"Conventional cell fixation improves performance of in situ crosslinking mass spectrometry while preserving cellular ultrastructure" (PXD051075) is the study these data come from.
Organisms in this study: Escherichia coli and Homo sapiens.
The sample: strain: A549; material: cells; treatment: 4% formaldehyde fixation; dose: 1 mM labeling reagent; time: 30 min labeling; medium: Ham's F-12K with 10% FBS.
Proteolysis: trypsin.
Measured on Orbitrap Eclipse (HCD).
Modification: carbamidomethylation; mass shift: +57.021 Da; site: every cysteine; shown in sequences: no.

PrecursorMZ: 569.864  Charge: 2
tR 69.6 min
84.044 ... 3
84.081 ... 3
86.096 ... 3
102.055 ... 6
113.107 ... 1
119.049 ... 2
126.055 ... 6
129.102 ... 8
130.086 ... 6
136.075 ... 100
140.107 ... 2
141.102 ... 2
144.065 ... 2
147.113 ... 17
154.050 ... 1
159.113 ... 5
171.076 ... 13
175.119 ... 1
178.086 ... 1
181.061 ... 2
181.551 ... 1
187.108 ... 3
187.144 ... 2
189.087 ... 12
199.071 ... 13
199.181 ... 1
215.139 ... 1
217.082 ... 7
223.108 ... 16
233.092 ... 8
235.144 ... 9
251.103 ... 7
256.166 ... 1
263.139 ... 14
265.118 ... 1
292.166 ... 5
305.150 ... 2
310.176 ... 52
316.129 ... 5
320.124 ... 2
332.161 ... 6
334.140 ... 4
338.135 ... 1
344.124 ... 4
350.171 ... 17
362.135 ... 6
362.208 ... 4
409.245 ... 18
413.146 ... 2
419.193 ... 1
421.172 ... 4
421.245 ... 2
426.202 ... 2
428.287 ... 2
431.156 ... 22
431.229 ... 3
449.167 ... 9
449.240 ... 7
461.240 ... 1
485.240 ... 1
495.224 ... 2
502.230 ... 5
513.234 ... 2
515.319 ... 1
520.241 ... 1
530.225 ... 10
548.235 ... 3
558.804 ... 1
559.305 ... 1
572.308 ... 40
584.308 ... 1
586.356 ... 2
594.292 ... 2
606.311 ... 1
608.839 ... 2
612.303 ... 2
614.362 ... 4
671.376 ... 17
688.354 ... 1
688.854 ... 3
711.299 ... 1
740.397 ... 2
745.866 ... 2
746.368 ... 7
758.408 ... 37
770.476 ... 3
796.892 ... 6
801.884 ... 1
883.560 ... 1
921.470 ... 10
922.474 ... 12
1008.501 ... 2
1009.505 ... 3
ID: AALLK[+56.0262]ASPK[+56.0262]K
Match confidence: toss-up
Next best: none close
Fragment annotation:
- 147.113: y1
- 428.287: y3
- 515.319: y4
- 586.356: y5
- 770.476: y6
- 883.560: y7
- 256.166: b3
- 129.102: y1-18
- 130.086: y1-17
- 84.081: immonium K-17
- 86.096: immonium L/I